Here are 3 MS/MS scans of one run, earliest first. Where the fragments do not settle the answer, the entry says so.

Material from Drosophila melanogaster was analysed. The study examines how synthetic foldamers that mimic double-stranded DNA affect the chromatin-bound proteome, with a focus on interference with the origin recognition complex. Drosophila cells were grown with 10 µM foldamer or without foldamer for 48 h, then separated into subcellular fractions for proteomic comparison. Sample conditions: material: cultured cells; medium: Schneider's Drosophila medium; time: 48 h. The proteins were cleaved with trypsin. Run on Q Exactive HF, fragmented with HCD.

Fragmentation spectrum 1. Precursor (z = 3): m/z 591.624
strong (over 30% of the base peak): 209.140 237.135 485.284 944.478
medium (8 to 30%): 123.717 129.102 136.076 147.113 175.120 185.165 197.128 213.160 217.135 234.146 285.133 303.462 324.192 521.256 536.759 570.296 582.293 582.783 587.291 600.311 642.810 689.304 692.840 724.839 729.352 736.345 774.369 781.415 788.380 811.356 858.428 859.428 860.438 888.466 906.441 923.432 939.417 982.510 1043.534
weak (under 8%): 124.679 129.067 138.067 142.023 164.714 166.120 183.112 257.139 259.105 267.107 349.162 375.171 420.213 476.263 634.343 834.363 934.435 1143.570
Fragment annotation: none made
First choice: no confident match

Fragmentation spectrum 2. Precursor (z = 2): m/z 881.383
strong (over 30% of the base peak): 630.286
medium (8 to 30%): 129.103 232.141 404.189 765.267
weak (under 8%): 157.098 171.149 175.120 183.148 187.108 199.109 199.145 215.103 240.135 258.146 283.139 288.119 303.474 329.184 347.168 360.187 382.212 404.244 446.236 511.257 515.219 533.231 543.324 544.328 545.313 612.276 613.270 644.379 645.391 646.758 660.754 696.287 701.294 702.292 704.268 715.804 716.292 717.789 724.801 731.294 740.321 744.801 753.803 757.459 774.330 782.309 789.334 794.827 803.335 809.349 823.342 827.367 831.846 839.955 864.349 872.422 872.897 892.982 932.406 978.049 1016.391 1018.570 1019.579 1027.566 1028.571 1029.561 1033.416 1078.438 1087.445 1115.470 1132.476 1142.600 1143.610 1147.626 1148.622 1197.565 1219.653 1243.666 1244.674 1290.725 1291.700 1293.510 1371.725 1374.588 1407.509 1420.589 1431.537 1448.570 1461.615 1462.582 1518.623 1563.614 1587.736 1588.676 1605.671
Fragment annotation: none made
First choice: unidentified

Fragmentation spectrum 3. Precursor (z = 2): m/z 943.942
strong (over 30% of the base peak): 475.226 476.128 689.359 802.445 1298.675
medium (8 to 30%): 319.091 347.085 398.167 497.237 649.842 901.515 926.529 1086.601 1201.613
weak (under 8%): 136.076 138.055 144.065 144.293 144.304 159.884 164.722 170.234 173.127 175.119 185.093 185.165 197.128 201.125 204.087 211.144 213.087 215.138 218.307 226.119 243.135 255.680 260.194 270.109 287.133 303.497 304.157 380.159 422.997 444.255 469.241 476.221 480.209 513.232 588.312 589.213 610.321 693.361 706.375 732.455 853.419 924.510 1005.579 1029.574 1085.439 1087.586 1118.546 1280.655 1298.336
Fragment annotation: none made
First choice: not identified